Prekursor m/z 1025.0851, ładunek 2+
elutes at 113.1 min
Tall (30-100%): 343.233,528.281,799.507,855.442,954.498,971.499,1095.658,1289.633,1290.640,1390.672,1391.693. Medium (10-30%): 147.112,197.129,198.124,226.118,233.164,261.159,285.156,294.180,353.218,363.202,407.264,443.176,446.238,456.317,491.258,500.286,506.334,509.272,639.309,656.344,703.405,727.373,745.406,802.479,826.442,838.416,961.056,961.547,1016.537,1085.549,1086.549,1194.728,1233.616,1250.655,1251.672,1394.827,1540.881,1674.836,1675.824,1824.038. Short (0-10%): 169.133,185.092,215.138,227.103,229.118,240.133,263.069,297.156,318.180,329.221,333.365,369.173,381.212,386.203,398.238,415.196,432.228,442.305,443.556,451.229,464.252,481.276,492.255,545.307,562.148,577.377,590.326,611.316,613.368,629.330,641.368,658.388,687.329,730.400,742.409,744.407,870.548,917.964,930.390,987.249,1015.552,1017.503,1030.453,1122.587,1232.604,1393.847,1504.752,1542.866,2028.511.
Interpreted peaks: 147.11 (y1 +K); 294.18 (y2 +F); 506.33 (y4 +LV); 799.51 (y7 +PPV); 870.55 (y8 +A); 1095.66 (y10 +PQ); 1194.73 (y11 +V); 1393.85 (y13 +AQ); 1540.88 (y14 +F); 1824.04 (y17 +PSV); 961.06 (y18(2+) +P); 226.12 (b2 +[Carbamidomethyl]-AP); 509.27 (b5 +PSV); 656.34 (b6 +F); 727.37 (b7 +A); 855.44 (b8 +Q); 954.50 (b9 +V); 1250.66 (b12 +PQA); 491.26 (b5-H2O); 838.42 (b8-NH3); 1233.62 (b12-NH3); 198.12 (a2); 481.28 (a5); 297.16 (int PQA); 318.18 (int VFA); 381.21 (int PPSV); 407.26 (int PPVL); 446.24 (int VFAQ); 528.28 (int PPSVF); 590.33 (int PQAPPV)
Match: [Carbamidomethyl]-APPSVFAQVPQAPPVLVFK, moderate
Observed mass: 2048.156 Da

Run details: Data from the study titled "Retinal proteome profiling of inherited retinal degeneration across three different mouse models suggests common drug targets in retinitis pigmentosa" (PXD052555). In terms of species, the sample is from Mus musculus. Retinal proteomes of inherited retinal degeneration mouse models were compared with age- and sex-matched wild-type mice to find shared disease pathways and possible drug targets in retinitis pigmentosa. This set holds the rd10 cohort reared in darkness to postnatal day 28, then moved to cyclic light and sampled at postnatal day 38, with 6 rd10 and 6 wild-type retinas analysed by data-dependent acquisition. Recorded for this sample: material: retina; genotype: wild type; health: healthy; time: postnatal day 38; setting: dark rearing to postnatal day 28, then cyclic light rearing for 9 days; sex: female. Proteins were subjected to digestion with trypsin. Instrument used: Q Exactive. Fragmentation used: HCD.